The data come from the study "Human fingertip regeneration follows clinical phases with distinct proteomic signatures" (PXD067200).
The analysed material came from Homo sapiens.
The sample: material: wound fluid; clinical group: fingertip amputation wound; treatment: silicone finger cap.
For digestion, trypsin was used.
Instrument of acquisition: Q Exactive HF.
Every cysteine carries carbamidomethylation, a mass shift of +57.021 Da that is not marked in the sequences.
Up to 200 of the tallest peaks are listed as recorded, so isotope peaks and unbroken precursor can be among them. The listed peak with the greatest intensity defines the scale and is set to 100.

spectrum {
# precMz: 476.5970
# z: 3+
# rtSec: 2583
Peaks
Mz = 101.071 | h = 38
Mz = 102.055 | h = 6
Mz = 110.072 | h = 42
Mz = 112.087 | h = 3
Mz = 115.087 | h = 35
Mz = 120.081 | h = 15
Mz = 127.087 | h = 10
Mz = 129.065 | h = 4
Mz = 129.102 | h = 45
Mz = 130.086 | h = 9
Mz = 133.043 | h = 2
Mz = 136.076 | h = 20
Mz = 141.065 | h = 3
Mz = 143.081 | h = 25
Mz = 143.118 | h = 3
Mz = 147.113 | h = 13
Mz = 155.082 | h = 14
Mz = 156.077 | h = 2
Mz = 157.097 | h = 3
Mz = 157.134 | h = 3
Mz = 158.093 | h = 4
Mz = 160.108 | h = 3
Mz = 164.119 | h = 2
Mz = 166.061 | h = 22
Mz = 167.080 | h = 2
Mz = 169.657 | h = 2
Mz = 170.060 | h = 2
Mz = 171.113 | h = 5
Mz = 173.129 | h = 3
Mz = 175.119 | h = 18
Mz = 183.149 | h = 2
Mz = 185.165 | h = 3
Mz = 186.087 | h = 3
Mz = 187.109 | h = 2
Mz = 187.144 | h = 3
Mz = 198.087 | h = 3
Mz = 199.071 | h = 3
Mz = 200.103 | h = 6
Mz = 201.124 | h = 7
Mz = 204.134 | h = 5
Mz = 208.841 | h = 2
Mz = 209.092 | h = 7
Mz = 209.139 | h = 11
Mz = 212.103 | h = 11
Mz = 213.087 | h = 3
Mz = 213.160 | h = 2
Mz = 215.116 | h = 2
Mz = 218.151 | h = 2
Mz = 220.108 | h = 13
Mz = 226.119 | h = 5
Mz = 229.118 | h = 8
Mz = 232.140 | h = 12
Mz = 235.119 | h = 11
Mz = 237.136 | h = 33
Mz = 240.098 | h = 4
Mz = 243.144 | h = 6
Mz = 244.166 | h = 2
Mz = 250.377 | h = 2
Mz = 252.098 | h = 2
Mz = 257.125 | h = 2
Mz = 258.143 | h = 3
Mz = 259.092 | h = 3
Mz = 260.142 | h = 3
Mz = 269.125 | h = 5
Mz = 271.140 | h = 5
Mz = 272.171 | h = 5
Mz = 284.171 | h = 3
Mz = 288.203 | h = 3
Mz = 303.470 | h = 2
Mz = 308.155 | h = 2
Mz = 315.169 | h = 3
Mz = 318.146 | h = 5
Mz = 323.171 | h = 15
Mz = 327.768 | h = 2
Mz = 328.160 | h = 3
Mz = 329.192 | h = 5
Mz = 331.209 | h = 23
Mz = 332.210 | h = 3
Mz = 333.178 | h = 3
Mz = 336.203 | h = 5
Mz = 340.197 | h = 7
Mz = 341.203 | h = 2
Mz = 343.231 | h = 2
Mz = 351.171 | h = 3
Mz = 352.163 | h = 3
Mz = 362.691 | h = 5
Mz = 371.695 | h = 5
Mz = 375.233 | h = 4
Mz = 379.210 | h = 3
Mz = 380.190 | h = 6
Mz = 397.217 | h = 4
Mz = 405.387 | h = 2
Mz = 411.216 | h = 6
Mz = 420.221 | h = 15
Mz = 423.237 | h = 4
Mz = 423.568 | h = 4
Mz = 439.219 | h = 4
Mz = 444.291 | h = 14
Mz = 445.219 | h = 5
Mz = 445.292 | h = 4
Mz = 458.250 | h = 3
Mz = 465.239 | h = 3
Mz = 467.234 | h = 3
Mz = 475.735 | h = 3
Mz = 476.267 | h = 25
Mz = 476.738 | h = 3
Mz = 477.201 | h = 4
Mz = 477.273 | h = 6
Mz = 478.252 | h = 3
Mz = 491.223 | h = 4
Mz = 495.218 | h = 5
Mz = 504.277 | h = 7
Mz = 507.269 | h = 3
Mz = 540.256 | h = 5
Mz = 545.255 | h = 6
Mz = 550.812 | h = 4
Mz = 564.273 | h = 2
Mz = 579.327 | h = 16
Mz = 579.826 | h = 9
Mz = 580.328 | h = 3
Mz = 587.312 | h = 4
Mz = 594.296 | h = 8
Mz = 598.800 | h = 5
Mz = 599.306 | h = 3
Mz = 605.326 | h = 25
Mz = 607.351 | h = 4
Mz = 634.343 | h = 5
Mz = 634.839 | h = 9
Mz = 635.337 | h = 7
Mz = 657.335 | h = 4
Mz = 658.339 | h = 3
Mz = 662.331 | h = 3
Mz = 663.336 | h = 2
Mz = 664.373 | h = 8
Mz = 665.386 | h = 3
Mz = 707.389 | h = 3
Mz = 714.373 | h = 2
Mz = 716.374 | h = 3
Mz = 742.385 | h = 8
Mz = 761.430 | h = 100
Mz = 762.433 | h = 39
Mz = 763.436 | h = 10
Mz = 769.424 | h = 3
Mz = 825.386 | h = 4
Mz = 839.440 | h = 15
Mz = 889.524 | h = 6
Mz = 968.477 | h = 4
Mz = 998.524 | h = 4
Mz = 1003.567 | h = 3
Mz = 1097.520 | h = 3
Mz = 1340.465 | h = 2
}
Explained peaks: 101.071 -> Q immonium, 112.087 -> R-NH3 immonium, 115.087 -> a2+, 136.076 -> Y immonium, 143.081 -> b2+, 158.093 -> y1-NH3+, 175.119 -> y1+, 215.116 -> y2-NH3+, 232.140 -> y2+, 243.144 -> a3+, 257.125 -> int. AQG, 269.125 -> int. GPN, 271.140 -> b3+, 318.146 -> int. PGY, 328.160 -> b4+, 331.209 -> y3+, 332.210 -> y3+ isotope, 340.197 -> int. PNK, 341.203 -> int. PNK isotope, 397.217 -> int. GPNK, 411.216 -> b9++, 444.291 -> y4+, 445.292 -> y4+ isotope, 550.812 -> y10++, 579.327 -> y11++, 579.826 -> y11++ isotope, 580.328 -> y11++ 2nd isotope, 607.351 -> y5+, 634.839 -> y12-NH3++, 635.337 -> y12-NH3++ isotope, 657.335 -> int. PNKPGY, 658.339 -> int. PNKPGY isotope, 664.373 -> y6+, 761.430 -> y7+, 762.433 -> y7+ isotope, 763.436 -> y7+ 2nd isotope, 889.524 -> y8+, 1003.567 -> y9+
Top hit: AAQGPNKPGYLVGR (confidence 0.99)
Precursor error: +0.8 ppm; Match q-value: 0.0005; Organism: Homo sapiens; Cleavage: one end was not made by the enzyme; Residues whose order the peaks leave open: none